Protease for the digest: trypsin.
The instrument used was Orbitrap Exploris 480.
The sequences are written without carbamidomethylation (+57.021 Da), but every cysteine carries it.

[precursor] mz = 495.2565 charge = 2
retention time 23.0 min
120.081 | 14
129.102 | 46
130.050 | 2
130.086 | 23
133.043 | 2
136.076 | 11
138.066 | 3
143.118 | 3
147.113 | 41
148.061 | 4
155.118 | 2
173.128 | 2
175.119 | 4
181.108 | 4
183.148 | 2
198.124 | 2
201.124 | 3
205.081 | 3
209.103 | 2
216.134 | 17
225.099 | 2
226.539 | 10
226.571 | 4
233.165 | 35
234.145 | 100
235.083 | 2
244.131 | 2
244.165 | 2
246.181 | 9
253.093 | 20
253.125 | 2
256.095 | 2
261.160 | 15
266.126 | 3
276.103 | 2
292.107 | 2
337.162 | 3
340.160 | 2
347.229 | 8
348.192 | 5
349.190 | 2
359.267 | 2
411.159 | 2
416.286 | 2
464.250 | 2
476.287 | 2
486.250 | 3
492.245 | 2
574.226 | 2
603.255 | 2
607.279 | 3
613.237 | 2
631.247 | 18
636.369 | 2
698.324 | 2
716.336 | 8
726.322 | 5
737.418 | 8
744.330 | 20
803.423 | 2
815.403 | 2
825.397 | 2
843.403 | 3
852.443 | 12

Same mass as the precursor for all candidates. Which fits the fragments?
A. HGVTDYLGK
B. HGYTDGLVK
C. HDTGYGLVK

C (HDTGYGLVK).

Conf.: almost certain, 99%
Interpreted peaks:
- y1-H2O, 129.10
- y1-NH3, 130.09
- immonium Y, 136.08
- y1, 147.11
- a2, 225.10
- b2-H2O, 235.08
- y2, 246.18
- b2, 253.09
- y3, 359.27
- b4, 411.16
- y4, 416.29
- parent-H2O++, 486.25
- b5, 574.23
- a6, 603.26
- b6-H2O, 613.24
- b6, 631.25
- y6, 636.37
- a7, 716.34
- b7-H2O, 726.32
- y7, 737.42
- b7, 744.33
- a8, 815.40
- b8-H2O, 825.40
- b8, 843.40
- y8, 852.44